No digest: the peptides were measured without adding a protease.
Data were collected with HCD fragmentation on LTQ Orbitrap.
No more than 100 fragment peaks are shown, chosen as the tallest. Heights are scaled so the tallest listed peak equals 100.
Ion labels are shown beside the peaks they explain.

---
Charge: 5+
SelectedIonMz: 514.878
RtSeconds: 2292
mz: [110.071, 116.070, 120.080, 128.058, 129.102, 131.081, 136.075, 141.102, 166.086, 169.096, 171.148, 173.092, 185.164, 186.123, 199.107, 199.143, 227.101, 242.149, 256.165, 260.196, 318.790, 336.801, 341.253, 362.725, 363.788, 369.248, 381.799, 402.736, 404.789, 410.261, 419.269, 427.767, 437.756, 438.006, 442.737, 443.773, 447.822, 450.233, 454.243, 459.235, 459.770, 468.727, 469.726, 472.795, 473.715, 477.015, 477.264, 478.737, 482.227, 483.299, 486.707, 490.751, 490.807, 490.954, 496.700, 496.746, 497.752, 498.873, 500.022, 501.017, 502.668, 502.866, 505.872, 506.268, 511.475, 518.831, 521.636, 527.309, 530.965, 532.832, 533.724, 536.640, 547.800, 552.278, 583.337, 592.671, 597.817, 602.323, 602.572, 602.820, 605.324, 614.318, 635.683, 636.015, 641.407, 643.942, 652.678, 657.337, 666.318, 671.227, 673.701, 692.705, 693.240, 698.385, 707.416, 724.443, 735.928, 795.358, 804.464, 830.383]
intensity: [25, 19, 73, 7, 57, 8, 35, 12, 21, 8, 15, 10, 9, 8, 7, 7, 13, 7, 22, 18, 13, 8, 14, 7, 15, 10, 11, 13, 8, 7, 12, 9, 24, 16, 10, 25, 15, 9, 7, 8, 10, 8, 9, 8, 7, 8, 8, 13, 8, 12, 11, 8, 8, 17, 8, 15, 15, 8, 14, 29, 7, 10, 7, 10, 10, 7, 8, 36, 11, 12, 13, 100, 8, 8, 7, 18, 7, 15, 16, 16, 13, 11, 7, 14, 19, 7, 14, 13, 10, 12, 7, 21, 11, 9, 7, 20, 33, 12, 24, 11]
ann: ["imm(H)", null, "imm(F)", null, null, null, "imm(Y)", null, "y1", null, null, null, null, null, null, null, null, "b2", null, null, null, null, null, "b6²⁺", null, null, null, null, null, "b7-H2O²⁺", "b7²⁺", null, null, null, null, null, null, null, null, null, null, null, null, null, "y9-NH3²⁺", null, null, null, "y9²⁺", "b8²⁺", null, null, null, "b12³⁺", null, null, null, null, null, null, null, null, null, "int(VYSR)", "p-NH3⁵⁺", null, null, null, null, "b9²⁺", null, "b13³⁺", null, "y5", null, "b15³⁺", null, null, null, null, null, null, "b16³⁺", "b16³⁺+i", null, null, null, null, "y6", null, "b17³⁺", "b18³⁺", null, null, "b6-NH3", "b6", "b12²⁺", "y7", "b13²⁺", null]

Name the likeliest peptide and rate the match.
IQRTPKIQVYSRHPAENGKSNF
Certainty: 0.99